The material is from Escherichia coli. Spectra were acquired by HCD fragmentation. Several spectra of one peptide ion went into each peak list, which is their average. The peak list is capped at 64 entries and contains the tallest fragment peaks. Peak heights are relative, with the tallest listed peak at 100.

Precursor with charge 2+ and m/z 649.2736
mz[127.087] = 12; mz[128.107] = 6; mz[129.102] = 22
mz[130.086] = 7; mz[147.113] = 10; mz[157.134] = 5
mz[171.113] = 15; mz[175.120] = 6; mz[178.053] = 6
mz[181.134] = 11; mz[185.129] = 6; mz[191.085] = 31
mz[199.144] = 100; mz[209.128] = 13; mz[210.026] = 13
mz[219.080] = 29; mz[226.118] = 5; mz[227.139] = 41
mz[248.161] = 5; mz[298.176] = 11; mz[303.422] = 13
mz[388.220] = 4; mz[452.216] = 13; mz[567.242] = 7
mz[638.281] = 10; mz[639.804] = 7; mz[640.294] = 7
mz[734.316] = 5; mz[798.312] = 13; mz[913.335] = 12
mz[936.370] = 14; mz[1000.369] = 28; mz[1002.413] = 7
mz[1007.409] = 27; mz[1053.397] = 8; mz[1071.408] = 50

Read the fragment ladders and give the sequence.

Precursor m/z 649.2736, charge 2+, neutral mass 1296.533 Da.

y series, C-terminal residue first, counted from water plus a proton (19.018):
y1 147.113: +128.095 = K
y2 248.161: +101.048 = T
y4 452.216: +204.055 = a gap consistent with C + T, or G + M(+15.99)
y5 567.242: +115.026 = D
y6 638.281: +71.039 = A
y ion 798.312: +160.031 = a gap consistent with C + G
y ion 913.335: +115.023 = D
y ion 1000.369: +87.034 = S
y ion 1071.408: +71.039 = A
MH+ minus the last y ion: 226.13 = a gap that this step does not resolve

b ladder, read from the N-terminal end, beginning with a proton (1.007):
b ion 227.139: +226.132 = a gap that this step does not resolve
b ion 298.176: +71.037 = A

So far the sequence reads <226.132>ASD<160.031>AD<204.055>TK, with masses in place of the unread parts.

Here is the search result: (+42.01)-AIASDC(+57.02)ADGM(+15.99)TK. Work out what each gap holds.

226.132 = (+42.01)-AI (calculated 226.132)
160.031 = C(+57.02) (calculated 160.031)
204.055 = GM(+15.99) (calculated 204.057)
Peptide mass: 1296.533 Da (calculated).

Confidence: 0.99
Peak identities: a2 at 199.144 | y10 at 1071.408 | b2 at 227.139 | y9 at 1000.369 | y10-CH4SO at 1007.409 | y1-H2O at 129.102 | y9-CH4SO at 936.370 | y4 at 452.216 | y7 at 798.312 | b2-H2O at 209.128 | y8 at 913.335 | b3 at 298.176 | y6 at 638.281 | y1 at 147.113 | y10-H2O at 1053.397 | y1-NH3 at 130.086 | y5 at 567.242 | IA internal at 185.129 | y7-CH4SO at 734.316 | y2 at 248.161 | IA-CO internal at 157.134 | y4-CH4SO at 388.220